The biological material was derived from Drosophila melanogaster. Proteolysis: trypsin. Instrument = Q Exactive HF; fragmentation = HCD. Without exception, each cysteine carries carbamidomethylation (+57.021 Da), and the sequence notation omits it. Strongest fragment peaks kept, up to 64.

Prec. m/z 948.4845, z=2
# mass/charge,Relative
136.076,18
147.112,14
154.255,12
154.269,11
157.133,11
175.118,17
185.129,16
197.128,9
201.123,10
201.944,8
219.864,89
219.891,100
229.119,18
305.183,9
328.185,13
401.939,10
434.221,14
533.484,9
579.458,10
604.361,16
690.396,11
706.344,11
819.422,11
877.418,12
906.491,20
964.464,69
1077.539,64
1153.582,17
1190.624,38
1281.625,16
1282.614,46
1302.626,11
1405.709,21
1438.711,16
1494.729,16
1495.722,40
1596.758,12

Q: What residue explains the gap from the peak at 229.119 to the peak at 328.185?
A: It works out to 99.066, which fits valine (V) (residue mass 99.068).

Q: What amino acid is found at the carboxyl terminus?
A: Lysine, K.

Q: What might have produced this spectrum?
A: IDVYSQLISNESIESAK (high)

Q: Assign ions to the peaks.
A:
147.112 → y1
305.183 → y3
434.221 → y4
877.418 → y8
964.464 → y9
1077.539 → y10
1190.624 → y11
1405.709 → y13
229.119 → b2
328.185 → b3
706.344 → b6
819.422 → b7
201.123 → a2
136.076 → Imm-Y

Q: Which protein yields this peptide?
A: Uncharacterized protein, isoform A (anon-EST:fe2A9, Q59DP4), residues 619 to 635; number of other genes with the same peptide: 2.

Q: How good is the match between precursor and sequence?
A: Theoretical m/z 948.4835; mass error +1.1 ppm.

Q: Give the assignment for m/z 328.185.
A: At m/z 328.185 the ion is b3, which denotes the first 3 residues (IDV), charge 1+.

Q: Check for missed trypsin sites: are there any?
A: Missed cleavages: none.